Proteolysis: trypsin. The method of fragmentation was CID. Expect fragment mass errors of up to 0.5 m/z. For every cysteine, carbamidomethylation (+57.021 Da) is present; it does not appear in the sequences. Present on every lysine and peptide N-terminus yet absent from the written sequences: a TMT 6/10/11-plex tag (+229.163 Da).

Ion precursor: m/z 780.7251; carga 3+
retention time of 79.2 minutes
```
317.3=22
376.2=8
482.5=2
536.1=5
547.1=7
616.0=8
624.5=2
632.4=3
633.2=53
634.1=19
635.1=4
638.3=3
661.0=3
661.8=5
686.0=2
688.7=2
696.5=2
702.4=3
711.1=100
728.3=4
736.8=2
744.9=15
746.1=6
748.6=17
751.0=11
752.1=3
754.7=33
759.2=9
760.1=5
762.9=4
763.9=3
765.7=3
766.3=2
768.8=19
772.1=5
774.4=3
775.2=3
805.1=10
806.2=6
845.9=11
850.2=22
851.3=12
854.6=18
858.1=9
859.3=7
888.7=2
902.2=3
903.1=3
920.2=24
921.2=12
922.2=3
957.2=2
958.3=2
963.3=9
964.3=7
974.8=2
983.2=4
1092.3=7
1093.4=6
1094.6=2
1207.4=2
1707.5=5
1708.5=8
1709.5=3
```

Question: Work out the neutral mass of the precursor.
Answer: A neutral mass of 2339.153 Da follows from (m/z − 1.00728) × 3.

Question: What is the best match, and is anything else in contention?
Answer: MNYLVLEDNVDGDPCK - 0.99

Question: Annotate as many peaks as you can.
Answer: 536.1 y2; 633.2 y3; 317.3 y3^2; 805.1 y5; 920.2 y6; 751.0 b4; 850.2 b5; 963.3 b6; 1092.3 b7; 1207.4 b8; 661.0 b9^2; 711.1 b10^2; 768.8 b11^2; 1707.5 b13; 854.6 b13^2; 902.2 y6-H2O; 759.2 b11-H2O^2; 376.2 y1 or b4^2; 634.1 y3 isotope; 752.1 b4 isotope; 806.2 y5 isotope; 851.3 b5 isotope; 921.2 y6 isotope; 964.3 b6 isotope

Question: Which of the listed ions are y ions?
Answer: y2, y3, y5 and y6.

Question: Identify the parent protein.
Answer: Kalirin (Kalrn, A2CG49), residues 2148 to 2163.

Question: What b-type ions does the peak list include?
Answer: b4, b5, b6, b7, b8, b9, b10, b11 and b13.

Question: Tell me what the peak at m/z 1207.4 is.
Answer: The ion b8 accounts for m/z 1207.4: the first 8 residues (MNYLVLED), charge 1+.